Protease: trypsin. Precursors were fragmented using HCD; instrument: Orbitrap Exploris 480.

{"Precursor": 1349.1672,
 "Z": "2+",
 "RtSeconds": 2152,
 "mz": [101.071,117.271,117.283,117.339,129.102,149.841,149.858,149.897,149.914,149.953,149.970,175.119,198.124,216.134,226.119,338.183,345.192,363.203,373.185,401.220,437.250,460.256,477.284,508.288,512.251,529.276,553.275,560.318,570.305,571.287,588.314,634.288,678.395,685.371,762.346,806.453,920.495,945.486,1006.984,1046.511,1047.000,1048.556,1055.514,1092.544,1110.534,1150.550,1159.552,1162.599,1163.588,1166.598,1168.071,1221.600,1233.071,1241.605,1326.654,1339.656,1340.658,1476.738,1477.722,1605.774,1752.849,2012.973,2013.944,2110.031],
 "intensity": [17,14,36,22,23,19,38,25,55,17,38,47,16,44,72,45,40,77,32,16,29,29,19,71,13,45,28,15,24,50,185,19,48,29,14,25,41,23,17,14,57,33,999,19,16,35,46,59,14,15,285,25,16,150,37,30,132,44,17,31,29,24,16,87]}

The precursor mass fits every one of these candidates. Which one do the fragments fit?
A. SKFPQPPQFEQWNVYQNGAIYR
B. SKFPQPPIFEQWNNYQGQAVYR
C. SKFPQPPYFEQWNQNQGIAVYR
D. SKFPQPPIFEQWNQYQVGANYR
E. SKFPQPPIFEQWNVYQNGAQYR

C, peptide SKFPQPPYFEQWNQNQGIAVYR. How many b and y ions does each candidate match? 13 for A, 15 for B, 26 for C, 13 for D and 13 for E.

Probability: 0.99
Marked peaks: 1055.51 (y17++), 1168.07 (y19++), 588.31 (b5+), 1241.61 (y20++), 1340.66 (p-NH3++), 2110.03 (y17+), 363.20 (b3+), 226.12 (internal PQ), 508.29 (y4+), 1162.60 (y10+), 1047.00 (y17-NH3++), 571.29 (b5-NH3+), 678.40 (y6+), 175.12 (y1+), 1159.55 (y19-NH3++), 338.18 (y2+), 216.13 (b2+), 1476.74 (y12+), 920.50 (y8+), 345.19 (b3-H2O+), 1048.56 (y9+), 373.19 (internal FPQ), 1605.77 (y13+), 685.37 (b6+), 460.26 (b4+), 437.25 (y3+), 1752.85 (y14+), 806.45 (y7+), 1221.60 (b10+), 570.31 (b5-H2O+), 2012.97 (y16+), 945.49 (b8+), 1092.54 (b9+), 634.29 (internal PPYFE), 101.07 (Q immonium), 1006.98 (y16++), 198.12 (b2-H2O+), 1110.53 (y18-H2O++), 560.32 (a5+), 762.35 (internal PPYFEQ), 1046.51 (y17-H2O++)